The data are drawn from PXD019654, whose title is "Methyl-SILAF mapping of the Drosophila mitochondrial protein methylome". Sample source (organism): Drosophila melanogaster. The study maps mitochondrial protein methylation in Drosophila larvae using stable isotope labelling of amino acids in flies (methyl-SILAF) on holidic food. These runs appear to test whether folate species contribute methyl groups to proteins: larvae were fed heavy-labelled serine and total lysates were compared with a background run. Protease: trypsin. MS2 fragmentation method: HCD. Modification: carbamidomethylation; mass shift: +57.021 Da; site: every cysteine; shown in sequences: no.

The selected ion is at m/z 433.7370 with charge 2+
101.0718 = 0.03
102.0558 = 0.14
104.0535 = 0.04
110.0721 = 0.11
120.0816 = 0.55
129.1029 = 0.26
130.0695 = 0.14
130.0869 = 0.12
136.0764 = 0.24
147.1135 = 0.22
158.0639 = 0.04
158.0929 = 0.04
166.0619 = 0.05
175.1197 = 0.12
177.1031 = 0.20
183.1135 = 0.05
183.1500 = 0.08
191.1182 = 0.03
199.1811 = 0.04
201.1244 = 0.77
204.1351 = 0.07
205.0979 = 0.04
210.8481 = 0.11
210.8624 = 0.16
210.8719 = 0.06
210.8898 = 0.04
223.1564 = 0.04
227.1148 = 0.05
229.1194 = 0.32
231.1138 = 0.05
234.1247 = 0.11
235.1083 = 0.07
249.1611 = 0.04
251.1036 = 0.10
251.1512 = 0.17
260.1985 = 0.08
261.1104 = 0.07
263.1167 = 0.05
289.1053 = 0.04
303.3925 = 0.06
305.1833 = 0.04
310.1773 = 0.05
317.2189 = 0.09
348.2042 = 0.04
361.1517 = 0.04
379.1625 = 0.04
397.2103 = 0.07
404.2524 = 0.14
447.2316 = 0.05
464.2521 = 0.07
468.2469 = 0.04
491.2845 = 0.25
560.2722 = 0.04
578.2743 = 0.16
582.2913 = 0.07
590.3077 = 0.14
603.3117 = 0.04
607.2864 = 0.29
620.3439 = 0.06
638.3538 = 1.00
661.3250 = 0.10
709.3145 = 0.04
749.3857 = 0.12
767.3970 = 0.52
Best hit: VEFSSGLK - 99%
Modified residues: none
Calculated monoisotopic mass: 865.4545 Da
Explained intensity: 56%
Bonds covered: 7 of 7
Fragment matches: imm E at 102.06, imm F at 120.08, y1-H2O at 129.10, y1-NH3 at 130.09, y1 at 147.11, a2 at 201.12, b2 at 229.12, FS internal at 235.11, y2 at 260.20, y3 at 317.22, FSSG internal at 379.16, y4 at 404.25, y5 at 491.28, y6-H2O at 620.34, y6 at 638.35, y7-H2O at 749.39, y7 at 767.40